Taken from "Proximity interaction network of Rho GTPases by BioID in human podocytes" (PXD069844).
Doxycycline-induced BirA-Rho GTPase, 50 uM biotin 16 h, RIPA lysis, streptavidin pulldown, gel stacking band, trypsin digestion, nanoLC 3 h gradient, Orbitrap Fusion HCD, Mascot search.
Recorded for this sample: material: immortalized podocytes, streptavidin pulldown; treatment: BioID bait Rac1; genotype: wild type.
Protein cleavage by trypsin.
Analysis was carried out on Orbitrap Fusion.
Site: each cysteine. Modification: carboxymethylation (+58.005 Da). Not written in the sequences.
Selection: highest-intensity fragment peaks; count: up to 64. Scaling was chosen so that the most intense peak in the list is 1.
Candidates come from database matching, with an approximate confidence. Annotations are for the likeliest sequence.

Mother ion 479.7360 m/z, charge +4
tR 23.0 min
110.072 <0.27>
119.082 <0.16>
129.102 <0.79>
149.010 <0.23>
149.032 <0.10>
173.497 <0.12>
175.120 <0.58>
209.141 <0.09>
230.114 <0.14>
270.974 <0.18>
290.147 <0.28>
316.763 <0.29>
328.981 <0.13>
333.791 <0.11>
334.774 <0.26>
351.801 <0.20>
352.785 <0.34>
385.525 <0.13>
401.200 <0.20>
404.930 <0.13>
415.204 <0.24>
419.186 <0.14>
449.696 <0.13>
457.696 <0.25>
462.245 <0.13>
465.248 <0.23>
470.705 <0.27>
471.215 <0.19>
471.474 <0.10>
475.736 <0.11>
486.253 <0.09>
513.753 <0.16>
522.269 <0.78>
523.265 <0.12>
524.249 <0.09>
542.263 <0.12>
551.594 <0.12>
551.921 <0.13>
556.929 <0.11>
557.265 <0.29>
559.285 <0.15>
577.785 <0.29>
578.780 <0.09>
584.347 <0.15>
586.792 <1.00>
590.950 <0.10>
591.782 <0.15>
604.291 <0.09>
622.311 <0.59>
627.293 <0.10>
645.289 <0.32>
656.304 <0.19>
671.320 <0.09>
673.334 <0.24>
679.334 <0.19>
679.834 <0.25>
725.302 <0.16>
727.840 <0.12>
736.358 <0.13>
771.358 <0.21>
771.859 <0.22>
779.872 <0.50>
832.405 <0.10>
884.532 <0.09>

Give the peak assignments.
175.120 → y1
290.147 → y2
645.289 → y5
401.200 → y6^2+
465.248 → y7^2+
522.269 → y8^2+
586.792 → y9^2+
622.311 → y10^2+
415.204 → y10^3+
679.334 → y11^2+
736.358 → y12^2+
779.872 → y13^2+
559.285 → b5
673.334 → b6
513.753 → y8-NH3^2+
577.785 → y9-H2O^2+
727.840 → y12-NH3^2+
771.358 → y13-NH3^2+
542.263 → b5-NH3
656.304 → b6-NH3
230.114 → internal TQ
679.834 → y11^2+ isotope
771.859 → y13-NH3^2+ isotope

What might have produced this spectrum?
KTQSNNAENKRPEEDR 0.99

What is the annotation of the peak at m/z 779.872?
The identity of the m/z 779.872 peak is y13^2+: the last 13 residues (SNNAENKRPEEDR), charge 2+.

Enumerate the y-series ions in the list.
y1, y2, y5, y6, y7, y8, y9, y10, y11, y12 and y13.

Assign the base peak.
The ion y9^2+ gives the peak at m/z 586.792; it corresponds to the last 9 residues (ENKRPEEDR), charge 2+.